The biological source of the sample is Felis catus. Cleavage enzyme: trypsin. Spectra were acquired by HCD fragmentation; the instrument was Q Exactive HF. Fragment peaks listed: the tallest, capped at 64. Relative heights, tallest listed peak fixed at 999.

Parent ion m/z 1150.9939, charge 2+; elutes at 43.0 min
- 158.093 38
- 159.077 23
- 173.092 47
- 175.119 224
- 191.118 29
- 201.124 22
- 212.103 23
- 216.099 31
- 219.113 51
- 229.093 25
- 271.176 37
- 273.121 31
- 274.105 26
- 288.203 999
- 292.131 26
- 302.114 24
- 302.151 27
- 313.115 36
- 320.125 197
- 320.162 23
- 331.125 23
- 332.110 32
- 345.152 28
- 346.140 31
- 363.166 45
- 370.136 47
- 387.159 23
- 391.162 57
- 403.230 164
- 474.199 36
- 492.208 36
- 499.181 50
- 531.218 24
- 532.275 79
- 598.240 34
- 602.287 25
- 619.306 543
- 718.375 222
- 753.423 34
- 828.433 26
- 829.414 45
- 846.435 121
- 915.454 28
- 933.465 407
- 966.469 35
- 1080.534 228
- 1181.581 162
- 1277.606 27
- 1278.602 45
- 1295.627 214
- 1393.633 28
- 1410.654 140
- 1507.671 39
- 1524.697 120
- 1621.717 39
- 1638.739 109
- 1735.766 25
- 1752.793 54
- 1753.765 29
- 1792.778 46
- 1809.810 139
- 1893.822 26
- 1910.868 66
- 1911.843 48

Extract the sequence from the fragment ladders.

The precursor is at m/z 1150.9939, its charge is 2+, and its neutral mass is 2299.973 Da.

The y series is read from the C-terminus and starts from water plus a proton (19.018):
y1 175.119: +156.101 = R
y2 288.203: +113.084 = L/I
y3 403.230: +115.027 = D
y4 532.275: +129.045 = E
y5 619.306: +87.031 = S
y6 718.375: +99.069 = V
y7 846.435: +128.060 = Q
y8 933.465: +87.030 = S
y9 1080.534: +147.069 = F
y10 1181.581: +101.047 = T
y11 1295.627: +114.046 = N
y12 1410.654: +115.027 = D
y13 1524.697: +114.043 = N
y14 1638.739: +114.042 = N
y15 1752.793: +114.054 = N
y16 1809.810: +57.017 = G
y17 1910.868: +101.058 = T
Taking the last y ion from MH+ leaves 390.11 = unidentified residues

b ladder, read from the N-terminal end, beginning with a proton (1.007):
b 320.125: +319.118 = unidentified residues
b 391.162: +71.037 = A
b 492.208: +101.046 = T

Sequence with mass gaps: (319.118 Da)ATGNNNDNTFSQVSEDLR. I and L are not distinguished.

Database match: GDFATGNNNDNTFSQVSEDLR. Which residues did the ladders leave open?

319.118: GDF, 319.117 by calculation
Peptide mass: 2299.994 Da (calculated).

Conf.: 0.99
Fragment assignments: 175.119: y1, 288.203: y2, 403.230: y3, 532.275: y4, 619.306: y5, 718.375: y6, 846.435: y7, 933.465: y8, 1080.534: y9, 1181.581: y10, 1295.627: y11, 1410.654: y12, 1524.697: y13, 1638.739: y14, 1752.793: y15, 1809.810: y16, 1910.868: y17, 320.125: b3, 391.162: b4, 492.208: b5, 158.093: y1-NH3, 271.176: y2-NH3, 829.414: y7-NH3, 915.454: y8-H2O, 1277.606: y11-H2O, 1278.602: y11-NH3, 1393.633: y12-NH3, 1507.671: y13-NH3, 1621.717: y14-NH3, 1735.766: y15-NH3, 1792.778: y16-NH3, 1893.822: y17-NH3, 302.114: b3-H2O, 474.199: b5-H2O, 531.218: b6-H2O, 292.131: a3, 363.166: a4, 159.077: TG internal, 173.092: AT internal, 191.118: FA-CO internal, 216.099: NT internal, 219.113: FA internal, 229.093: NN internal, 273.121: TGN internal, 302.151: FAT-H2O internal, 313.115: DNT-H2O internal, 320.162: FAT internal, 331.125: DNT internal, 332.110: SED internal